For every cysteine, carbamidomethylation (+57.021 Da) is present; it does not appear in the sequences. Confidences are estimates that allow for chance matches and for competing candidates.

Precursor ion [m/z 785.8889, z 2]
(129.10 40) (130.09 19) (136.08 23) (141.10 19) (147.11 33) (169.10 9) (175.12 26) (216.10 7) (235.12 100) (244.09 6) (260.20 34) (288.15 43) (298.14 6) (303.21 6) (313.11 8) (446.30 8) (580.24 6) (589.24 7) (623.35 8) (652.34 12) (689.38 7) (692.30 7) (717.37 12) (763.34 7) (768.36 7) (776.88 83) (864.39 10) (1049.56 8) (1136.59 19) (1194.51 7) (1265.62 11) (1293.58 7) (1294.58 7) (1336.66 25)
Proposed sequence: HPAESTSATNESVLK 99%
PTMs: none; Precursor error: -0.1 ppm; Explained intensity: 84%; Backbone bonds with an ion: 9 of 14; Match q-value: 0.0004; Neutral mass: 1569.763 Da
Fragment assignments:
235.12	b2
776.88	parent-H2O^2
288.15	b3-H2O
129.10	y1-H2O
260.20	y2
147.11	y1
1336.66	y13
130.09	y1-NH3
141.10	PA-CO internal
1136.59	y11
717.37	y14^2
1265.62	y12
864.39	b9-H2O
169.10	PA internal
446.30	y4
1049.56	y10
216.10	TN internal
1294.58	b13-NH3
1293.58	b13-H2O
1194.51	b12-H2O
692.30	b7-H2O
763.34	b8-H2O
689.38	y6
244.09	NE internal
298.14	PAE internal

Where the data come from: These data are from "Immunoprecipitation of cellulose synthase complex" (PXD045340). Taxonomy: Arabidopsis thaliana. Sample conditions: material: seedlings; genotype: expressing LTi6b-GFP; treatment: control bait LTi6b-GFP; time: 10 days old; extract: GFP-Trap immunoprecipitation, on-bead trypsin digest. Proteolysis: trypsin. How were the spectra acquired? On Q Exactive, using HCD.